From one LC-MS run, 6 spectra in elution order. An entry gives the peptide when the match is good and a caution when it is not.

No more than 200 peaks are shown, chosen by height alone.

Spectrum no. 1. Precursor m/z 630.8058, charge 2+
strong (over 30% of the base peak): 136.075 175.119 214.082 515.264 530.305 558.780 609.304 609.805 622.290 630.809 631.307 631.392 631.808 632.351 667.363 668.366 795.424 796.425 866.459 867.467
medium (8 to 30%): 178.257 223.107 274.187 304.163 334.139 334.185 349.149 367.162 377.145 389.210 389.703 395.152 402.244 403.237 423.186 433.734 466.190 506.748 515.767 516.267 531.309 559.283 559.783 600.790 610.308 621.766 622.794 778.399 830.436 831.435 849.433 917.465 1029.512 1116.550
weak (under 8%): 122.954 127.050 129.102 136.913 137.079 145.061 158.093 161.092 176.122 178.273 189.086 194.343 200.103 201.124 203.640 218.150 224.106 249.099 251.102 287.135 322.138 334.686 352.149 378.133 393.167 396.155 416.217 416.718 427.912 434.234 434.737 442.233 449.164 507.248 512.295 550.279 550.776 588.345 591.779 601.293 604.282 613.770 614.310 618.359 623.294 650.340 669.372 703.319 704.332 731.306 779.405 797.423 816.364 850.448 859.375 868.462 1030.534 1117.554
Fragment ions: 175.119 = y(1) +R; 274.187 = y(2) +V; 402.244 = y(3) +Q; 530.305 = y(4) +Q; 667.363 = y(5) +H; 334.185 = y(5)^2; 795.424 = y(6) +Q; 866.459 = y(7) +A; 433.734 = y(7)^2; 1029.512 = y(8) +Y; 515.264 = y(8)^2; 1116.550 = y(9) +S; 558.780 = y(9)^2; 145.061 = b(1) +(+43.01)-T; 395.152 = b(3) +SY; 466.190 = b(4) +A; 731.306 = b(6) +QH; 859.375 = b(7) +Q; 158.093 = y(1)-NH3; 512.295 = y(4)-H2O; 650.340 = y(5)-NH3; 778.399 = y(6)-NH3; 389.703 = y(6)-NH3^2; 849.433 = y(7)-NH3; 506.748 = y(8)-NH3^2; 214.082 = b(2)-H2O; 377.145 = b(3)-H2O; 367.162 = a(3); 703.319 = a(6); 622.290 = precursor-NH3^2; 630.809 = precursor^2; 200.103 = internal-AQ; 223.107 = internal-SY-CO; 251.102 = internal-SY; 322.138 = internal-SYA; 136.075 = imm(Y); 137.079 = imm(Y) M+1; 176.122 = y(1) M+1; 334.686 = y(5)^2 M+1; 396.155 = b(3) M+1; 434.234 = y(7)^2 M+1; 434.737 = y(7)^2 M+2; 507.248 = y(8)-NH3^2 M+1; 515.767 = y(8)^2 M+1; 516.267 = y(8)^2 M+2; 531.309 = y(4) M+1; 559.283 = y(9)^2 M+1; 559.783 = y(9)^2 M+2; 622.794 = precursor-NH3^2 M+1; 623.294 = precursor-NH3^2 M+2; 631.307 = precursor^2 M+1; 631.808 = precursor^2 M+2; 668.366 = y(5) M+1; 669.372 = y(5) M+2; 779.405 = y(6)-NH3 M+1; 796.425 = y(6) M+1; 797.423 = y(6) M+2; 867.467 = y(7) M+1; 1117.554 = y(9) M+1
Putative IDs:
#1 (+43.01)-TSYAQHQQVR, probability 0.90
Cleavages seen: 9 of 9; Observed mass: 1259.597 Da; Order not shown by the fragments: none

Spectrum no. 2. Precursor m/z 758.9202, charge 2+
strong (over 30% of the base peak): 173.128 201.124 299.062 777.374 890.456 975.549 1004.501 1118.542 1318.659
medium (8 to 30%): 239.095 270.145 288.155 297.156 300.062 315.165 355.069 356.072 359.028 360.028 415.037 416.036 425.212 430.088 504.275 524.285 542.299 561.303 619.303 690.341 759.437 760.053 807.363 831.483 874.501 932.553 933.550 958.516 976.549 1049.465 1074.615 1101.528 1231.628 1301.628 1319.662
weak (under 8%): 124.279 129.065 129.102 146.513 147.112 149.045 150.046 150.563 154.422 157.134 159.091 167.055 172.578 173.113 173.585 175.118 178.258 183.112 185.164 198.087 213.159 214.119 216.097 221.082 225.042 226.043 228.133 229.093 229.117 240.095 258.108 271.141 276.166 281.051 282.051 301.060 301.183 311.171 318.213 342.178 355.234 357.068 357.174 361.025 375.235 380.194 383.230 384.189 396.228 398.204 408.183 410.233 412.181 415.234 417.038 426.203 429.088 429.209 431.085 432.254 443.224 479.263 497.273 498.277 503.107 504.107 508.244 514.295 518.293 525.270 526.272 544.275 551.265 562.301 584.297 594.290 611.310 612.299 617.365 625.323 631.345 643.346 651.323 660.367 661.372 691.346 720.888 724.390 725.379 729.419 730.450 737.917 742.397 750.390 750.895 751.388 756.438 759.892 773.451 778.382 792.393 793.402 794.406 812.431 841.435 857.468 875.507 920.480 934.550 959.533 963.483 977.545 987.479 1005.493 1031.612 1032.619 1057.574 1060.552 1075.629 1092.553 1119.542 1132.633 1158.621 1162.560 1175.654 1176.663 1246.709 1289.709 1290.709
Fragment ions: 147.112 = y(1) +K; 318.213 = y(2) +K(+43.01); 432.254 = y(3) +N; 561.303 = y(4) +E; 660.367 = y(5) +V; 773.451 = y(6) +L; 874.501 = y(7) +T; 975.549 = y(8) +T; 1074.615 = y(9) +V; 1175.654 = y(10) +T; 1289.709 = y(11) +N; 129.065 = b(2) +AG; 228.133 = b(3) +V; 342.178 = b(4) +N; 443.224 = b(5) +T; 542.299 = b(6) +V; 643.346 = b(7) +T; 857.468 = b(9) +TL; 129.102 = y(1)-H2O; 301.183 = y(2)-NH3; 415.234 = y(3)-NH3; 544.275 = y(4)-NH3; 756.438 = y(6)-NH3; 958.516 = y(8)-NH3; 479.263 = y(8)-H2O^2; 1057.574 = y(9)-NH3; 1158.621 = y(10)-NH3; 425.212 = b(5)-H2O; 426.203 = b(5)-NH3; 524.285 = b(6)-H2O; 525.270 = b(6)-NH3; 625.323 = b(7)-H2O; 514.295 = a(6); 526.272 = b(6)-NH3 M+1; 562.301 = y(4) M+1; 661.372 = y(5) M+1; 875.507 = y(7) M+1; 976.549 = y(8) M+1; 977.545 = y(8) M+2; 1176.663 = y(10) M+1; 1290.709 = y(11) M+1
Putative IDs:
#1 AGVNTVTTLVENK(+43.01)K, probability 0.90
Cleavages seen: 12 of 13; Observed mass: 1515.826 Da; Order not shown by the fragments: A1-G2

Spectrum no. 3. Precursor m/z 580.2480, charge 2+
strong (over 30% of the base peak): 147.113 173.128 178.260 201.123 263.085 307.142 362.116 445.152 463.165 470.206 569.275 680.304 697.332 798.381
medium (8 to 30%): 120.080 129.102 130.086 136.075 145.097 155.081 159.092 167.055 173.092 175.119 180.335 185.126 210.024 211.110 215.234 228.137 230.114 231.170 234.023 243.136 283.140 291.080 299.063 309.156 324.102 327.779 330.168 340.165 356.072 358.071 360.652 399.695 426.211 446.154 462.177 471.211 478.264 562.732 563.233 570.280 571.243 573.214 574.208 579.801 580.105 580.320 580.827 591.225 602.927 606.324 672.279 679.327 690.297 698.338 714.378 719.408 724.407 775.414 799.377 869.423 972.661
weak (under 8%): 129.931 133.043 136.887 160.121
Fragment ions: 147.113 = y(1) +K; 307.142 = y(2) +C(+57.02); 470.206 = y(3) +Y; 569.275 = y(4) +V; 697.332 = y(5) +Q; 798.381 = y(6) +T; 399.695 = y(6)^2; 869.423 = y(7) +A; 291.080 = b(2) +C(+39.99)F; 362.116 = b(3) +A; 463.165 = b(4) +T; 591.225 = b(5) +Q; 690.297 = b(6) +V; 129.102 = y(1)-H2O; 130.086 = y(1)-NH3; 680.304 = y(5)-NH3; 426.211 = y(7)-H2O^2; 445.152 = b(4)-H2O; 573.214 = b(5)-H2O; 672.279 = b(6)-H2O; 263.085 = a(2); 571.243 = precursor-H2O^2; 145.097 = internal-AT-CO; 155.081 = internal-AT-H2O; 173.092 = internal-AT; 228.137 = internal-QV; 230.114 = internal-TQ; 324.102 = internal-YC(+57.02); 120.080 = imm(F); 133.043 = imm(C(cam)); 136.075 = imm(Y); 446.154 = b(4)-H2O M+1; 471.211 = y(3) M+1; 570.280 = y(4) M+1; 698.338 = y(5) M+1
Putative IDs:
#1 C(+39.99)FATQVYC(+57.02)K, probability 0.75
Observed mass: 1158.481 Da

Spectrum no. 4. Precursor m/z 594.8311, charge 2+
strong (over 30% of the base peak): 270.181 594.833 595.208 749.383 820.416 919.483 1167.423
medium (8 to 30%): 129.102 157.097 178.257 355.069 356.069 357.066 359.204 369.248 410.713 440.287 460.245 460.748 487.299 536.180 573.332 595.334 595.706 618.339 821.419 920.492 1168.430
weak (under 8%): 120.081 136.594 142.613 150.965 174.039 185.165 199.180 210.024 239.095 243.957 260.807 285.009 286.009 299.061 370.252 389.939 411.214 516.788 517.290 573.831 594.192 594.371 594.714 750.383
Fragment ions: 359.204 = y(3) +PSR; 487.299 = y(4) +K; 618.339 = y(5) +M; 749.383 = y(6) +M; 820.416 = y(7) +A; 410.713 = y(7)^2; 919.483 = y(8) +V; 460.245 = y(8)^2; 516.788 = y(9)^2 +I; 157.097 = b(1) +(+43.01)-L; 270.181 = b(2) +I; 369.248 = b(3) +V; 440.287 = b(4) +A; 129.102 = a(1); 594.833 = precursor^2; 370.252 = b(3) M+1; 411.214 = y(7)^2 M+1; 460.748 = y(8)^2 M+1; 517.290 = y(9)^2 M+1; 595.334 = precursor^2 M+1; 750.383 = y(6) M+1; 821.419 = y(7) M+1; 920.492 = y(8) M+1
Putative IDs:
#1 (+43.01)-LIVAMMKPSR, probability 0.85
Cleavages seen: 7 of 9; Observed mass: 1187.648 Da; Order not shown by the fragments: P8-R10

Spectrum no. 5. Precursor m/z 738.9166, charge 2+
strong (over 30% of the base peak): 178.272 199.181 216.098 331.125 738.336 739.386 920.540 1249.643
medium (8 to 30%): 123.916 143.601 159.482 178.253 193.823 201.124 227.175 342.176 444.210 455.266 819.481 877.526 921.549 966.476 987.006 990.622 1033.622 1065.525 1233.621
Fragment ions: 920.540 = y(8); 1033.622 = y(9) +L; 216.098 = b(2) +SQ; 331.125 = b(3) +D; 444.210 = b(4) +L; 921.549 = y(8) M+1
Putative IDs:
#1 SQDLLTSLTK(+43.01)LSK, probability 0.20
#2 SQDLLTSLTKLSK(+43.01), probability 0.15
Too few site-determining ions to place the modification firmly.
Observed mass: 1475.819 Da

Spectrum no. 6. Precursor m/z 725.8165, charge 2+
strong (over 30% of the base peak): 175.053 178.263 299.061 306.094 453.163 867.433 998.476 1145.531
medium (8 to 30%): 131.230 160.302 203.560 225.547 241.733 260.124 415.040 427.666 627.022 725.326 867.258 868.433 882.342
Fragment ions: 867.433 = y(8); 998.476 = y(9) +M; 1145.531 = y(10) +F; 175.053 = b(1) +(+43.01)-M; 306.094 = b(2) +M; 453.163 = b(3) +F; 260.124 = internal-SAT; 868.433 = y(8) M+1
Putative IDs:
#1 (+43.01)-MMFMSSATAFQR, probability 0.40
Observed mass: 1449.618 Da

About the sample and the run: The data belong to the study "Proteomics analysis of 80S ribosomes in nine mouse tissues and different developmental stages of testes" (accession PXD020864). Sample species: Mus musculus. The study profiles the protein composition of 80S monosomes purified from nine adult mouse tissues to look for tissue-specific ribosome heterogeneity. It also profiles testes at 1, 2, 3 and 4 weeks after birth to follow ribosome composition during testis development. Conditions of this sample: material: liver; time: adult; extract: 80S ribosome (monosome) proteins. The protease used was trypsin. Instrument: Orbitrap Fusion Lumos, HCD.